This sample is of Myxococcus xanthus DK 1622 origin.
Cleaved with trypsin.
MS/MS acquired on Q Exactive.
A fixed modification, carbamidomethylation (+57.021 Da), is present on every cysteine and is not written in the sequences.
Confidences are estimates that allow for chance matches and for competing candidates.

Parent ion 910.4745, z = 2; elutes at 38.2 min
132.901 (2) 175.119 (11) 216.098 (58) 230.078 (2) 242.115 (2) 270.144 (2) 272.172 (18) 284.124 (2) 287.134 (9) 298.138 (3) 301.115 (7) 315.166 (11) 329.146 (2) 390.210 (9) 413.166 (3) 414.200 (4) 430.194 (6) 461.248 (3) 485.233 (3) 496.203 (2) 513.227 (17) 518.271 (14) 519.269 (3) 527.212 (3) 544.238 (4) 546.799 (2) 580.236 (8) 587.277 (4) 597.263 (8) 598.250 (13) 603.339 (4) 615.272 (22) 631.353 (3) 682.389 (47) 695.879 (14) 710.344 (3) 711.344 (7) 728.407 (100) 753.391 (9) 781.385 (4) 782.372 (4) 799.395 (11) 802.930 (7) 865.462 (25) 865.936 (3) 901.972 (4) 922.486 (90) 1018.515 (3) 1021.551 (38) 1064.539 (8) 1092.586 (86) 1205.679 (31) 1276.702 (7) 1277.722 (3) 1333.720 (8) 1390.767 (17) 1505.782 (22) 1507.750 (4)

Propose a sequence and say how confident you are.
TNVN(deam)GGAIAVGHPLGASGAR
Match confidence: 99%

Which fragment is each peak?
175.119 y1+; 216.098 b2+; 230.078 int. N(deam)GG; 287.134 int. ASGA; 298.138 b3-NH3+; 301.115 int. N(deam)GGA; 315.166 b3+; 329.146 int. NVN(deam); 390.210 y4+; 413.166 b4-NH3+; 430.194 b4+; 461.248 y5+; 518.271 y6+; 527.212 b6-NH3+; 544.238 b6+; 546.799 y12++; 587.277 a7+; 597.263 b7-H2O+; 598.250 b7-NH3+; 603.339 y13++; 615.272 b7+; 631.353 y7+; 695.879 y16++; 710.344 b8-H2O+; 728.407 y8+; 753.391 y17++; 781.385 b9-H2O+; 782.372 b9-NH3+; 799.395 b9+; 802.930 y18++; 865.462 y9+; 901.972 prec-NH3++; 922.486 y10+; 1021.551 y11+; 1092.586 y12+; 1205.679 y13+; 1276.702 y14+; 1333.720 y15+; 1390.767 y16+; 1505.782 y17+

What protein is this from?
Beta-ketothiolase (bktB, Q1D003), residues 343 to 362.

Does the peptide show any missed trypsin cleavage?
No.